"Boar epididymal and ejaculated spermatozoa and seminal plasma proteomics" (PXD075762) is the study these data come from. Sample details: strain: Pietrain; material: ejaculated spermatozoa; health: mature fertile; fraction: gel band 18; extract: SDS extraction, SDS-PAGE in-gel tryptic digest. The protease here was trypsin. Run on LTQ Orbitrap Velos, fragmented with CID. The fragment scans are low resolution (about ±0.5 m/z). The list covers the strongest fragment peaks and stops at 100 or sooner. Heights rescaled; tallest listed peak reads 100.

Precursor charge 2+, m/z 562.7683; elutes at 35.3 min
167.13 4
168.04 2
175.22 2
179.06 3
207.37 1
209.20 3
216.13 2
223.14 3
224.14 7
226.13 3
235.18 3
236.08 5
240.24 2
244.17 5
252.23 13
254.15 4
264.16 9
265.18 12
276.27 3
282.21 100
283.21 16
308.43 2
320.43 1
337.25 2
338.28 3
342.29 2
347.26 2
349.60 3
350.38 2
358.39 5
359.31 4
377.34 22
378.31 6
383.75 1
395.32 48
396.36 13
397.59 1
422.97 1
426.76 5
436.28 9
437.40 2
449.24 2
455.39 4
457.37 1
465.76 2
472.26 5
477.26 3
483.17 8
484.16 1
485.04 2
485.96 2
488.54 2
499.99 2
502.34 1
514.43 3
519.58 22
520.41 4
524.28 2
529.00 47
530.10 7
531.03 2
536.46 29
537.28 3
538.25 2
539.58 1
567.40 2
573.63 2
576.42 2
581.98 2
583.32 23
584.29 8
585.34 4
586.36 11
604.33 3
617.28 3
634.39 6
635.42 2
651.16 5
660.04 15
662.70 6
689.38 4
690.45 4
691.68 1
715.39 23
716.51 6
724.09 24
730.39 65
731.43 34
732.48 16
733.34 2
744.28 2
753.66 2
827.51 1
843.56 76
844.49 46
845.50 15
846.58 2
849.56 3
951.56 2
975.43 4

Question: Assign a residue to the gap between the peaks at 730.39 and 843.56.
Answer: Taking the difference yields 113.17, in agreement with leucine or isoleucine (L/I), residue mass 113.08.

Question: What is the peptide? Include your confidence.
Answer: SH[Carbamidomethyl]LFFC[Carbamidomethyl]TR
Confidence: probable

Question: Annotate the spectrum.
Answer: 276.27 y2 | 436.28 y3 | 583.32 y4 | 730.39 y5 | 843.56 y6 | 519.58 y7^2+ | 282.21 b2 | 395.32 b3 | 689.38 b5 | 849.56 b6 | 264.16 b2-H2O | 265.18 b2-NH3 | 377.34 b3-H2O | 254.15 a2 | 378.31 b3-H2O M+1 | 396.36 b3 M+1 | 437.40 y3 M+1 | 584.29 y4 M+1 | 731.43 y5 M+1 | 844.49 y6 M+1

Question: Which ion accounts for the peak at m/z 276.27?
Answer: mz=276.27; ion=y2; description=the last 2 residues (TR), charge 1+